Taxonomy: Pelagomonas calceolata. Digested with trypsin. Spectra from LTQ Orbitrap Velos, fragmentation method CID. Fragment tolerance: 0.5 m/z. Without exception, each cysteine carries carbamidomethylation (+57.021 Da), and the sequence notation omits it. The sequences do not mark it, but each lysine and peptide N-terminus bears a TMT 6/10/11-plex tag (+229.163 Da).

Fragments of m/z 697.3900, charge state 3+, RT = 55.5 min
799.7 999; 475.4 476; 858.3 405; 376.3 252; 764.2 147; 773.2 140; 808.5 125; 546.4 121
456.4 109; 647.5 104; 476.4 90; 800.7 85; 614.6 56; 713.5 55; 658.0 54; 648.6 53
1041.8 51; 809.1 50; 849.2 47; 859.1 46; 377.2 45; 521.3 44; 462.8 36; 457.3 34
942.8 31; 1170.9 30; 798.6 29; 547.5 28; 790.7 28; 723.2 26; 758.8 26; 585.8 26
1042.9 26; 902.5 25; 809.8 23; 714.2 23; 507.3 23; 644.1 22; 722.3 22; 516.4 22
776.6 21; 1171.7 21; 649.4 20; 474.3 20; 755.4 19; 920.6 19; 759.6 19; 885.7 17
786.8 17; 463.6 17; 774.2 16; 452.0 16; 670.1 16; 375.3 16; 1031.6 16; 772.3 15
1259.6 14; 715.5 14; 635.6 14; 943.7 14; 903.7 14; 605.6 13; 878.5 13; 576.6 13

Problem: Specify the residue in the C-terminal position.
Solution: K = lysine.

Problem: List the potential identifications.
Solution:
#1 LLPMNSGVEGSETAVK (confident)

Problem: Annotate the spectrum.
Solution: 376.3 -> y1, 377.2 -> y1 13C, 456.4 -> b2, 475.4 -> y2, 476.4 -> y2 13C, 516.4 -> y8-H2O^2+, 521.3 -> b8^2+, 546.4 -> y3, 547.5 -> y3 13C, 585.8 -> b9^2+, 614.6 -> b10^2+, 647.5 -> y4, 648.6 -> y4 13C, 658.0 -> b11^2+, 713.5 -> b12-H2O^2+, 722.3 -> b12^2+, 764.2 -> b13-H2O^2+, 773.2 -> b13^2+, 776.6 -> y5, 798.6 -> b5, 799.7 -> b14-H2O^2+, 808.5 -> b14^2+, 849.2 -> b15-H2O^2+, 858.3 -> b15^2+, 902.5 -> y7-H2O, 903.7 -> y7-H2O 13C